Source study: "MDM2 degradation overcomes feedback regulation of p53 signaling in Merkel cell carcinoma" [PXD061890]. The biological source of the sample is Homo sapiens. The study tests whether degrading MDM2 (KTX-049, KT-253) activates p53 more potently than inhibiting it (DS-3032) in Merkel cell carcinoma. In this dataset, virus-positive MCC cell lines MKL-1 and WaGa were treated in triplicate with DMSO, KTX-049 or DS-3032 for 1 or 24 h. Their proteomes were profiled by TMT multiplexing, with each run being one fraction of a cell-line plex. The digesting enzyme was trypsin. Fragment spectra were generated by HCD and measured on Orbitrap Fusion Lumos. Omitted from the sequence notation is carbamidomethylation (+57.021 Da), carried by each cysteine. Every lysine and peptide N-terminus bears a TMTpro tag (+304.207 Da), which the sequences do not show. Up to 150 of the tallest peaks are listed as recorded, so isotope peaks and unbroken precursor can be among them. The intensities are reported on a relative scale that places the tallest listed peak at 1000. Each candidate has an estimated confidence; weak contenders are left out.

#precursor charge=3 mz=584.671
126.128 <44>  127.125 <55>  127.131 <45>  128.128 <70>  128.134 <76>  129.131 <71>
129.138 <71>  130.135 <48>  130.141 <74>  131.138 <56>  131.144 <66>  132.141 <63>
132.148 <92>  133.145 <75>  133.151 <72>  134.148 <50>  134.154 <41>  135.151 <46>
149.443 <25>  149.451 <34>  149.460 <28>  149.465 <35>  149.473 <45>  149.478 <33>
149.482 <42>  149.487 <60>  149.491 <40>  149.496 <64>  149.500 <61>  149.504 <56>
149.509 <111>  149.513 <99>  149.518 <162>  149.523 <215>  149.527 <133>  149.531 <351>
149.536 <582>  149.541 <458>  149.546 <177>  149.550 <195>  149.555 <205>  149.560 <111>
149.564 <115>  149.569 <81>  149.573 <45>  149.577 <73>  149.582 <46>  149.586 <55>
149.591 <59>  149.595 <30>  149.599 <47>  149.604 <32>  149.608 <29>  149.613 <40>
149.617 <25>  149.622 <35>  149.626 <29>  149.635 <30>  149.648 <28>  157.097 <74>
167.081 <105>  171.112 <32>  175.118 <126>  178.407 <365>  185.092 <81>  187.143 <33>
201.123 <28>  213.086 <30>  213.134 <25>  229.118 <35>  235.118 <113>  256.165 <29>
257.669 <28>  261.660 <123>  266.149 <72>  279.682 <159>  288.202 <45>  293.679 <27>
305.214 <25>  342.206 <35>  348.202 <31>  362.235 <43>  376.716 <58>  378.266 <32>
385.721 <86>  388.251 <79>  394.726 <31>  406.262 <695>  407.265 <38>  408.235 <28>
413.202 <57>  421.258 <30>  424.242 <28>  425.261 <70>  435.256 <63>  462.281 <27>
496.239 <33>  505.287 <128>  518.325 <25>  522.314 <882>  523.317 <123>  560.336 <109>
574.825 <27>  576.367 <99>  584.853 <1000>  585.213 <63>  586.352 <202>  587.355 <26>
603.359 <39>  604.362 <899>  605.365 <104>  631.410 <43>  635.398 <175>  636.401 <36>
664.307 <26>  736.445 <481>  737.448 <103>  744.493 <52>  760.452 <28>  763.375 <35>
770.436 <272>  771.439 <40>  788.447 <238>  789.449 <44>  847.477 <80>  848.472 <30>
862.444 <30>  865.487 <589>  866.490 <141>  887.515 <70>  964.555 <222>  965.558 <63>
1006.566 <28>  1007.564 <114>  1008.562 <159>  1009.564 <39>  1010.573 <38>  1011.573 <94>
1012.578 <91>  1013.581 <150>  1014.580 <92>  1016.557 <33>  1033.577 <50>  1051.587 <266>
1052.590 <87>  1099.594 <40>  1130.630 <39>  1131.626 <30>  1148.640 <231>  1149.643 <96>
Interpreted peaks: 175.12 [y1+ +R]; 288.20 [y2+ +L]; 425.26 [y3+ +H]; 213.13 [y3++]; 522.31 [y4+ +P]; 261.66 [y4++]; 635.40 [y5+ +L]; 736.45 [y6+ +T]; 865.49 [y7+ +E]; 964.56 [y8+ +V]; 1051.59 [y9+ +S]; 1148.64 [y10+ +P]; 574.83 [y10++]; 406.26 [b1+ +T]; 604.36 [b3+ +PT]; 788.45 [b5+ +PS]; 887.52 [b6+ +V]; 1016.56 [b7+ +E]; 408.24 [y3-NH3+]; 505.29 [y4-NH3+]; 847.48 [y7-H2O+]; 424.24 [y7-H2O++]; 1033.58 [y9-H2O+]; 1130.63 [y10-H2O+]; 586.35 [b3-H2O+]; 770.44 [b5-H2O+]; 1099.59 [b8-H2O+]; 378.27 [a1+]; 576.37 [a3+]; 760.45 [a5+]; 157.10 [int(PS-CO)]; 167.08 [int(PS-H2O)]; 185.09 [int(PS)]; 201.12 [int(VE-CO)]; 229.12 [int(VE)]; 235.12 [int(PH)]; 348.20 [int(LPH)]; 413.20 [int(PSVE)]; 305.21 [tag ion]; 126.13 [reporter]; 127.13 [reporter]; 127.13 [reporter]; 128.13 [reporter]; 128.13 [reporter]; 129.13 [reporter]; 129.14 [reporter]; 130.14 [reporter]; 130.14 [reporter]; 131.14 [reporter]; 131.14 [reporter]; 132.14 [reporter]; 132.15 [reporter]; 133.15 [reporter]; 133.15 [reporter]; 134.15 [reporter]; 134.15 [reporter]; 135.15 [reporter]; 407.27 [b1+ iso1]; 523.32 [y4+ iso1]; 587.36 [b3-H2O+ iso1]; 605.37 [b3+ iso1]; 636.40 [y5+ iso1]; 737.45 [y6+ iso1]; 771.44 [b5-H2O+ iso1]; 789.45 [b5+ iso1]; 866.49 [y7+ iso1]; 965.56 [y8+ iso1]; 1052.59 [y9+ iso1]; 1131.63 [y10-H2O+ iso1]; 1149.64 [y10+ iso1]
Top hit: TPTPSVETLPHLR
P(correct): 99%
Modified residues: only the fixed ones
Intensity explained: 54%
Backbone bonds with an ion: 11 of 12
Protein: Calmodulin-regulated spectrin-associated protein 1 (CAMSAP1, Q5T5Y3)
Organism: Homo sapiens
Neutral mass: 1750.991 Da